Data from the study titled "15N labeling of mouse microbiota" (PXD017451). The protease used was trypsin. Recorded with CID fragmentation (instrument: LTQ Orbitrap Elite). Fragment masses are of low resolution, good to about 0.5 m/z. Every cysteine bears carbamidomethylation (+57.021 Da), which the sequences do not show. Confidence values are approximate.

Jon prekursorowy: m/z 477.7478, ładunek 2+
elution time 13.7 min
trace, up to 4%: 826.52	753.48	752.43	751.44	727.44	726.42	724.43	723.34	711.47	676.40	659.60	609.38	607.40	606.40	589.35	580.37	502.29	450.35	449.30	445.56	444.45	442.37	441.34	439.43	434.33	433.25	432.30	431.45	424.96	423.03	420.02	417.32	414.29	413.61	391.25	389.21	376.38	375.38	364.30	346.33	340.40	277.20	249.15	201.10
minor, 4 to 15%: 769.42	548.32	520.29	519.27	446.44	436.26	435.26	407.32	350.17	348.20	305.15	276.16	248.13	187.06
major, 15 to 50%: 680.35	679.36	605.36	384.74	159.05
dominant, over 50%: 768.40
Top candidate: SVYGLSGSGK
P(correct): 0.99
Modified residues: none
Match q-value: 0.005
Neutral mass: 953.481 Da
Peak annotations: a2 (159.05); b2 (187.06); y4 (348.20); b3 (350.17); y8^2 (384.74); b4-H2O (389.21); b4 (407.32); y5-H2O (417.32); y5 (435.26); y5+i (436.26); b5-H2O (502.29); b5 (520.29); y6 (548.32); b6-H2O (589.35); y7 (605.36); y7+i (606.40); b6 (607.40); a8 (723.34); y8 (768.40); y8+i (769.42)